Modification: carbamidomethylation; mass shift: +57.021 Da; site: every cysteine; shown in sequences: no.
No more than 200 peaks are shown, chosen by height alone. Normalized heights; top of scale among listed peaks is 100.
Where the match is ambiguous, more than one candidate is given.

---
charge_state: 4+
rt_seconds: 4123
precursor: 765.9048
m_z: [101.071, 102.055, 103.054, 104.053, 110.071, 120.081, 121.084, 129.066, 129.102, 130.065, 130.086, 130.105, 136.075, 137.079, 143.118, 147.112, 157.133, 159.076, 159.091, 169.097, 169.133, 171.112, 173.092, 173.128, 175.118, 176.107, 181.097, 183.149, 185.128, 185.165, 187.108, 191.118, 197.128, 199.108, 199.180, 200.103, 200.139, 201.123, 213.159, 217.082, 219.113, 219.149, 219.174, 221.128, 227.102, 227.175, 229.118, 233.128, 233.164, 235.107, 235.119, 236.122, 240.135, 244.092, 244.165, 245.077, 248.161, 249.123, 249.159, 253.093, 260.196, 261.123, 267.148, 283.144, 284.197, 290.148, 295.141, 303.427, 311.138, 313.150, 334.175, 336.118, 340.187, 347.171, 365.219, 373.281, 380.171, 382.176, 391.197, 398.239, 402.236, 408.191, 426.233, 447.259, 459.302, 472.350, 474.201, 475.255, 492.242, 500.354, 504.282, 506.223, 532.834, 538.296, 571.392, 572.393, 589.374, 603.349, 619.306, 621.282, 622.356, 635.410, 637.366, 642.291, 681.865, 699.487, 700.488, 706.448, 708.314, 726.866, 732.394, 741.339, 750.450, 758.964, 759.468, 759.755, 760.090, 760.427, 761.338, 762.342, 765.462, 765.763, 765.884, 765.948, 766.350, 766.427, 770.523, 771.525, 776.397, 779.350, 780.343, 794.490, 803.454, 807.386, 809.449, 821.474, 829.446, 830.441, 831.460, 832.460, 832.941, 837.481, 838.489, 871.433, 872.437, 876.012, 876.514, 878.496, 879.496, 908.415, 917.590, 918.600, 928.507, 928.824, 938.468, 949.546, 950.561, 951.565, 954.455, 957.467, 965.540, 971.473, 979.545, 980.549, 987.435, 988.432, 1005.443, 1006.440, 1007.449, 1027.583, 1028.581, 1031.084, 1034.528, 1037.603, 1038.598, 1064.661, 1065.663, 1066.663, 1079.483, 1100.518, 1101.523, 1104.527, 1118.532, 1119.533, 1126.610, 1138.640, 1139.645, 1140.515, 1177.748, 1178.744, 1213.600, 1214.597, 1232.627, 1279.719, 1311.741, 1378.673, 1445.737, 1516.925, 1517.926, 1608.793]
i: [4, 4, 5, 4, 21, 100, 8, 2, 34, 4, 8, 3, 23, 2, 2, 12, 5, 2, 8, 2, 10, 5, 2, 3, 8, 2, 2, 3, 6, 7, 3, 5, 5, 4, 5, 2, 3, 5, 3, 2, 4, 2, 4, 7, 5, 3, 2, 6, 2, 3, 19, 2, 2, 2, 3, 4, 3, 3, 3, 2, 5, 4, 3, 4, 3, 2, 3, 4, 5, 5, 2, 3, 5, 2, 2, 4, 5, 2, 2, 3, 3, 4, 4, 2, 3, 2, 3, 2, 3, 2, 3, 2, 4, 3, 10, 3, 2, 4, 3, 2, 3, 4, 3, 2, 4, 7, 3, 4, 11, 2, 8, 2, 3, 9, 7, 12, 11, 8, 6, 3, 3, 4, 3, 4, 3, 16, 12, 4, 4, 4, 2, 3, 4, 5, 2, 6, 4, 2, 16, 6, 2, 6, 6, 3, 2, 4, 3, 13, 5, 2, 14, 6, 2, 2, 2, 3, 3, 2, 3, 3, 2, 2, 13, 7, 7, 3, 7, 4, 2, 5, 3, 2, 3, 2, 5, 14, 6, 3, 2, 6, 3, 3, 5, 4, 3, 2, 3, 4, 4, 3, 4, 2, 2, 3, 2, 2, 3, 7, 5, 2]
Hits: {"VEKFDLVPVPTNLYGDFFTGDAYVILK": "fairly high, 90%"}
Molecular formula: C147H218N30O41; Calculated monoisotopic mass: 3059.5896 Da; Share of listed intensity explained: 36%; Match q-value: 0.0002; Protein: Gelsolin (GSN, P06396); Residues: 73-99; Protein's organism: Homo sapiens; Precursor neutral mass: 3059.590 Da
Assignments:
102.06 → immonium E
120.08 → immonium F
121.08 → immonium F isotope
129.10 → y1-H2O+
130.09 → y1-NH3+
130.11 → y1-H2O+ isotope
136.08 → immonium Y
137.08 → immonium Y isotope
147.11 → y1+
201.12 → a2+
229.12 → b2+
244.09 → int GDA
260.20 → y2+
295.14 → int PTN-H2O
313.15 → int PTN
334.18 → int LYG
336.12 → int YGD
340.19 → b3-NH3+
373.28 → y3+
391.20 → int KFD
402.24 → y7-H2O++
426.23 → int PTNL
447.26 → int AYVI
472.35 → y4+
475.26 → int FDLV
492.24 → int TNLY
504.28 → b4+
619.31 → b5+
622.36 → int PVPTNL
635.41 → y5+
706.45 → y6+
732.39 → b6+
821.47 → y7+
831.46 → b7+
832.46 → b7+ isotope
878.50 → y8+
879.50 → y8+ isotope
928.51 → b8+
979.55 → y9+
980.55 → y9+ isotope
1027.58 → b9+
1028.58 → b9+ isotope
1126.61 → y10+
1213.60 → b22++
1445.74 → y13+
1608.79 → y14+

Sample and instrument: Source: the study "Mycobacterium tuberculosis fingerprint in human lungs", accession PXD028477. Organisms in this study: Homo sapiens and Mycobacterium tuberculosis H37Rv. Recorded for this sample: material: exhaled breath condensate; extract: total protein, trypsin digest. Protein cleavage by trypsin. Run on Q Exactive HF-X.